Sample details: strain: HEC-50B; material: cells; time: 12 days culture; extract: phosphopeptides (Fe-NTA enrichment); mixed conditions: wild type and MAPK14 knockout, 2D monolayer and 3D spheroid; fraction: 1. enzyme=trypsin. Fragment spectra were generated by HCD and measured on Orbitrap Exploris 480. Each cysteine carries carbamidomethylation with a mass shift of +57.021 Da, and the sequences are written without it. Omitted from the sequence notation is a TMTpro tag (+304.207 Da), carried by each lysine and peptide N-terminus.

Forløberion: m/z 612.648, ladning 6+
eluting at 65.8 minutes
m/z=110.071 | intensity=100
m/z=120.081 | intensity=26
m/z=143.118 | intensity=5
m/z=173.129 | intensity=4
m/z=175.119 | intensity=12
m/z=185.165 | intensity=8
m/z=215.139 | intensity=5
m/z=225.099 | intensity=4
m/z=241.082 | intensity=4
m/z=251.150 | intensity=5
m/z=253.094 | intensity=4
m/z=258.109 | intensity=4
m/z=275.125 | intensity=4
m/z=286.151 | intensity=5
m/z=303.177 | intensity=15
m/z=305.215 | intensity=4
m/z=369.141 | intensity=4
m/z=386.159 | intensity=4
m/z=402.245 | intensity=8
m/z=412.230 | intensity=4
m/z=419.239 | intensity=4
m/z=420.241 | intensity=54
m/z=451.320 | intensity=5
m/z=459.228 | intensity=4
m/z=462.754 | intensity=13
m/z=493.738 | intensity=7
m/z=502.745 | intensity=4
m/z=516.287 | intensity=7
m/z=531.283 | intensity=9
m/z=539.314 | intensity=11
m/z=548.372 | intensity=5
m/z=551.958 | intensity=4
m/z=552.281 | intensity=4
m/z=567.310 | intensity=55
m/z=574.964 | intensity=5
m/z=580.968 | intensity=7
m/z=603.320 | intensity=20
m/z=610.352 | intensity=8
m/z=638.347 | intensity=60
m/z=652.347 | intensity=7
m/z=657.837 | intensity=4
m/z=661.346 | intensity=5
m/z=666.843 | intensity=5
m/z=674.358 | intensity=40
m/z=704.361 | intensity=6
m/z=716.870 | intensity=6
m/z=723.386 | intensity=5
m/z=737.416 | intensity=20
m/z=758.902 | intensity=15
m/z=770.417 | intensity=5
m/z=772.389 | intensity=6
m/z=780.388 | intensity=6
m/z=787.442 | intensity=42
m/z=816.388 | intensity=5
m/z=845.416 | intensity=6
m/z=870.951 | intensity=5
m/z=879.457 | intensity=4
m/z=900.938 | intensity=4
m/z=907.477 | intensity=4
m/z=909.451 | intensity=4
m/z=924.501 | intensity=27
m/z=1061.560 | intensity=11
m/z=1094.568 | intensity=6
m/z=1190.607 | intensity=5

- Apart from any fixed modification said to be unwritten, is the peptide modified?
  No, there is none to report.

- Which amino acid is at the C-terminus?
  The residue is arginine (R).

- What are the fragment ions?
  175.119 y1
303.177 y2
402.245 y3
516.287 y4
603.320 y5
674.358 y6
787.442 y7
924.501 y8
462.754 y8++
1061.560 y9
531.283 y9++
1190.607 y10
652.347 y11++
716.870 y12++
845.416 y14++
909.451 y15++
420.241 b1
567.310 b2
638.347 b3
737.416 b4
1094.568 b7
666.843 b9++
723.386 b10++
758.902 b11++
551.958 b12+++
870.951 b13++
580.968 b13+++
661.346 b15+++
704.361 b16+++
286.151 y2-NH3
770.417 y7-NH3
907.477 y8-NH3
772.389 y13-NH3++
900.938 y15-NH3++
657.837 b9-H2O++
539.314 a2
610.352 a3
215.139 internal TL
225.099 internal HS
251.150 internal HL
253.094 internal DH
258.109 internal QE
275.125 internal HH
110.071 immonium H
120.081 immonium F
305.215 intact tag

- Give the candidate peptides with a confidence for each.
  DFAVLEDHTLAHSLQEQEIEHHLASNVQR [secure, 99%]